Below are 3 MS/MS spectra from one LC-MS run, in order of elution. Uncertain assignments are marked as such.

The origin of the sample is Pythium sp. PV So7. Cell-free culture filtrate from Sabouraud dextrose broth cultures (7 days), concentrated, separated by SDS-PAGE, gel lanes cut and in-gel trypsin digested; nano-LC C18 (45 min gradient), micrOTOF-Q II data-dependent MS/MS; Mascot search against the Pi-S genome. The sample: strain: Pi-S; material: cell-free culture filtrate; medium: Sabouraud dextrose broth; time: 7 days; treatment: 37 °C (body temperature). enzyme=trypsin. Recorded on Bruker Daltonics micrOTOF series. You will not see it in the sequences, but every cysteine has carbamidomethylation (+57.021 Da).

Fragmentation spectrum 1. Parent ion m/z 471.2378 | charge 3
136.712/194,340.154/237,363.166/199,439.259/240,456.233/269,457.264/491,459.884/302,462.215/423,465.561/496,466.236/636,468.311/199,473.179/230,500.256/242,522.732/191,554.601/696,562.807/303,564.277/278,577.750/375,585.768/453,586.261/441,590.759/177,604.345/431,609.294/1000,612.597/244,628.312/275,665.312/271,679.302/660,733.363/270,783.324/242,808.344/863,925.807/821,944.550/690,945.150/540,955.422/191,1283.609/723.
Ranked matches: no reliable match

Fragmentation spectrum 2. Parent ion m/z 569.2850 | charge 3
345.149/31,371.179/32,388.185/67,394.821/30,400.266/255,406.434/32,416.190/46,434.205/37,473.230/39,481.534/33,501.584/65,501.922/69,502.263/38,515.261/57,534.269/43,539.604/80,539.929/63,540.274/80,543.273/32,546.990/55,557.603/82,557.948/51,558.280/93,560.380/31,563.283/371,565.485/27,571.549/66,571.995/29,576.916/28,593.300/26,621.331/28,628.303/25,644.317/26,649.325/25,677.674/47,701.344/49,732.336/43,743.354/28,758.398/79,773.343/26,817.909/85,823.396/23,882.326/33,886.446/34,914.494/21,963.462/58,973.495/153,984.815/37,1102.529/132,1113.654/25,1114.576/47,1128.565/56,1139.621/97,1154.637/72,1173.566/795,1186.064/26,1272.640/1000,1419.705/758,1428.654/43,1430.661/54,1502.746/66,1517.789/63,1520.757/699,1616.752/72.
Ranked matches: none found

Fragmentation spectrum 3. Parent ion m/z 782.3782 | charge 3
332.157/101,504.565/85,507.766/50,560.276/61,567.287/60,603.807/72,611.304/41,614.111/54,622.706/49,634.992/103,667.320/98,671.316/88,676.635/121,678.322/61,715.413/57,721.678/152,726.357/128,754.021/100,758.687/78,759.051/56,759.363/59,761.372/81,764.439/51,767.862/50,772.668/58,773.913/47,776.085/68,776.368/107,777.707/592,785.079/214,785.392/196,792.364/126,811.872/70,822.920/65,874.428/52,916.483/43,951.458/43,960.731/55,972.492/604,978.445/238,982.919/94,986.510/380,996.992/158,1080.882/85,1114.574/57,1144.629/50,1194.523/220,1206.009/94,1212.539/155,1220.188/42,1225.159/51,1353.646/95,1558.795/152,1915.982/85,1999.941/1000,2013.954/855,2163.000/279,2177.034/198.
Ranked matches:
* APYPEAYWFSFPNTCPQK(+14.02)K [30%]
Peak labels:
y8 986.510
y9 2+ +F 567.287
y16 2013.954
y17 +Y 2177.034
b3 +APY 332.157
b7 792.364
b8 +W 978.445
b10 +FS 1212.539
b10-H2O 1194.523
prec-H2O 3+ 776.368